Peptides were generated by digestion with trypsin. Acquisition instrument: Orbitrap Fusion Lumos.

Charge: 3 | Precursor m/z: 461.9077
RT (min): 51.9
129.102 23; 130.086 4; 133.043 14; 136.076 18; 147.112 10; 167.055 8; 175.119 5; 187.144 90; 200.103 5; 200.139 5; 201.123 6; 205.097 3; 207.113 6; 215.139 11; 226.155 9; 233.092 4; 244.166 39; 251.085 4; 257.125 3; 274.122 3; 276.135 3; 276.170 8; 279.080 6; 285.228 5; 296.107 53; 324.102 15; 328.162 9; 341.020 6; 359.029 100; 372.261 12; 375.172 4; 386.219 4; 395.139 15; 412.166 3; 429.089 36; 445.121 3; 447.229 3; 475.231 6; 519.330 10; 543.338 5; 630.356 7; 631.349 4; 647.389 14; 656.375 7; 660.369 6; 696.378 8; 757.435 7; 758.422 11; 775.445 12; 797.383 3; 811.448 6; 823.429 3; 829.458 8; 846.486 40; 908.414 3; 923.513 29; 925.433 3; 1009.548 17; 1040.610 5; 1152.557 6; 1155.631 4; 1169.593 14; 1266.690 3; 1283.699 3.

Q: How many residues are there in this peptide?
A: Residues: 11.

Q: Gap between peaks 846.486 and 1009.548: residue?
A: Gap of 163.062 observed, consistent with residue mass 163.063 for tyrosine (Y).

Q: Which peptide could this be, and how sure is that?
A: TLC[Carbamidomethyl]YAQQFKPK (very strong)

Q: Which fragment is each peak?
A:
147.11,y_1+
244.17,y_2+
372.26,y_3+
519.33,y_4+
647.39,y_5+
775.45,y_6+
846.49,y_7+
1009.55,y_8+
1169.59,y_9+
215.14,b_2+
375.17,b_3+
129.10,y_1-H2O+
130.09,y_1-NH3+
226.16,y_2-H2O+
630.36,y_5-NH3+
758.42,y_6-NH3+
829.46,y_7-NH3+
1152.56,y_9-NH3+
187.14,a_2+
200.10,internal-AQ
257.13,internal-QQ
274.12,internal-LC[Carbamidomethyl]
276.14,internal-QF
276.17,internal-FK
296.11,internal-C[Carbamidomethyl]Y-CO
324.10,internal-C[Carbamidomethyl]Y
328.16,internal-AQQ
395.14,internal-C[Carbamidomethyl]YA
475.23,internal-AQQF
133.04,immonium C(cam)
136.08,immonium Y